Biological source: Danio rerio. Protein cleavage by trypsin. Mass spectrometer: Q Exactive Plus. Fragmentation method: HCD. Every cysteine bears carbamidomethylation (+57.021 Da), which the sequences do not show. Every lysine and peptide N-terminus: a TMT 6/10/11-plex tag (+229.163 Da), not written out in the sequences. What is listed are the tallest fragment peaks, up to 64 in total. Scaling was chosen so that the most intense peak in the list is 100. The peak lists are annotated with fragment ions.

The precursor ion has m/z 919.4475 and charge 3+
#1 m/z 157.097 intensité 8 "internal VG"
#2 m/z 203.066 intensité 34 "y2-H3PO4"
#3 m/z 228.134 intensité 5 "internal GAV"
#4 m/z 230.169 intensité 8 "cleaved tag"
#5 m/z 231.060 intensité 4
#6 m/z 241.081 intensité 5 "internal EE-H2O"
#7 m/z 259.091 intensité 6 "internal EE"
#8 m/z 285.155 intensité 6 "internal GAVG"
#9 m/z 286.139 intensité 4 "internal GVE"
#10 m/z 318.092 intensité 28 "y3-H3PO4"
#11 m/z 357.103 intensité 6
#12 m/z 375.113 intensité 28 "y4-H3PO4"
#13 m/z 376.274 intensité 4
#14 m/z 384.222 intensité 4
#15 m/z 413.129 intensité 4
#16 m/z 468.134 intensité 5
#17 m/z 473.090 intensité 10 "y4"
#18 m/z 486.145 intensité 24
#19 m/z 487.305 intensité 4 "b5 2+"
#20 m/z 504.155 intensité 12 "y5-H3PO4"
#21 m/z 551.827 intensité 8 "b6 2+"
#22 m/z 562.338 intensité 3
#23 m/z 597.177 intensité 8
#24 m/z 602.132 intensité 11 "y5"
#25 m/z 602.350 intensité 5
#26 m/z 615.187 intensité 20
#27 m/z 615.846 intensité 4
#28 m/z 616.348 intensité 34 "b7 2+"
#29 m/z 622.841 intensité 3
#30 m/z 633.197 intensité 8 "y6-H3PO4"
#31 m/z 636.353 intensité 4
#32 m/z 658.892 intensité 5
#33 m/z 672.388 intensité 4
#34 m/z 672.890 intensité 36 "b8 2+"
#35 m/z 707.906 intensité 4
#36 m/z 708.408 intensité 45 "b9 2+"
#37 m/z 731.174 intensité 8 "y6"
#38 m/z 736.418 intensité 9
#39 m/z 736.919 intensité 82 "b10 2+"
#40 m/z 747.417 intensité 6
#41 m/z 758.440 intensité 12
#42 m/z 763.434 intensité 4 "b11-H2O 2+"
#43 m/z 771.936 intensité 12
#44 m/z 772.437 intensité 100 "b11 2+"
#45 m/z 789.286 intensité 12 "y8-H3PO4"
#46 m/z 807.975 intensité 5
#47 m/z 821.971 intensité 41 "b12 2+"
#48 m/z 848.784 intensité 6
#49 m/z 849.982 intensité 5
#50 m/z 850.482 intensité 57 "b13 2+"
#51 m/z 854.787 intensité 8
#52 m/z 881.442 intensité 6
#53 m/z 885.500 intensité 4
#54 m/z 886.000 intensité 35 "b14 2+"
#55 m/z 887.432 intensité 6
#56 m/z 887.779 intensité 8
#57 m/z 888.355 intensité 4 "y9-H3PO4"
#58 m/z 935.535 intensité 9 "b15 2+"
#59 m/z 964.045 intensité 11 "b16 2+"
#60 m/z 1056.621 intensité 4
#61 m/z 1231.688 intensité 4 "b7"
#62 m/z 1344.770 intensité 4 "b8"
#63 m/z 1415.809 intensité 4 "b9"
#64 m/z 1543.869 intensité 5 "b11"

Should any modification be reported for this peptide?
Yes, the peptide has phosphorylation on S22.

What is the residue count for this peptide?
Residue count: 23.

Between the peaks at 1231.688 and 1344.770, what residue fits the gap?
The residue matching the gap of 113.082 is leucine or isoleucine (L/I), residue mass 113.084.

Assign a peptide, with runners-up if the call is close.
LKGSEEELAGAVGAVGVEEGDS[+79.9663]D [almost certain, 99%]

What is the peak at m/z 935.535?
Peak m/z 935.535 -> b15 2+: the first 15 residues (LKGSEEELAGAVGAV), charge 2+.

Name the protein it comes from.
Coiled-coil domain containing 12 (ccdc12, Q6DC23), residues 141 to 163.